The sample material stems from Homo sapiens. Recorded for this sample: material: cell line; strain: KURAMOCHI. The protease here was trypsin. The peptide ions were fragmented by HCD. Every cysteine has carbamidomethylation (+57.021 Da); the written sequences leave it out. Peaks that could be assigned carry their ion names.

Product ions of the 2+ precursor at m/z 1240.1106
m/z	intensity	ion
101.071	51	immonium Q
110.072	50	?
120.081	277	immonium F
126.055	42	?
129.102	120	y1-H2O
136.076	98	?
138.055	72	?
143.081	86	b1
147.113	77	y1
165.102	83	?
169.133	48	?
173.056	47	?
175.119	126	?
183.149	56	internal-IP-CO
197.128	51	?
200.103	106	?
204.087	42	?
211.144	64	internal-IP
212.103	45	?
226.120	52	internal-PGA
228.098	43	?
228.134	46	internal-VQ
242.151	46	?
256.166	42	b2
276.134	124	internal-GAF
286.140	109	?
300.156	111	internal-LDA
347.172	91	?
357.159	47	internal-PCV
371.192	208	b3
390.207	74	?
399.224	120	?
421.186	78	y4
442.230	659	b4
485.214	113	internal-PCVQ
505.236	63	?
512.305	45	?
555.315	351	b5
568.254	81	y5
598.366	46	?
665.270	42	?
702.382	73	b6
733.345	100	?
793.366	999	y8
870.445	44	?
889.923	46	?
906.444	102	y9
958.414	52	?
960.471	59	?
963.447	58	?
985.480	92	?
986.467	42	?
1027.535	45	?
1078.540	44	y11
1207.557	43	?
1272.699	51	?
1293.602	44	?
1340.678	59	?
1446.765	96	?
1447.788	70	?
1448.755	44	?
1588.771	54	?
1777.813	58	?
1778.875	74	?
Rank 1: (carb)-VLDALFPCVQGGTTAIPGAFGCGK
Match confidence: very high
Chemical formula: C109H171N29O33S2 | Precursor mass error: +1.2 ppm | Matched intensity: 60% | Bond coverage: 12 of 23 | Organism: Homo sapiens | Neutral mass: 2478.207 Da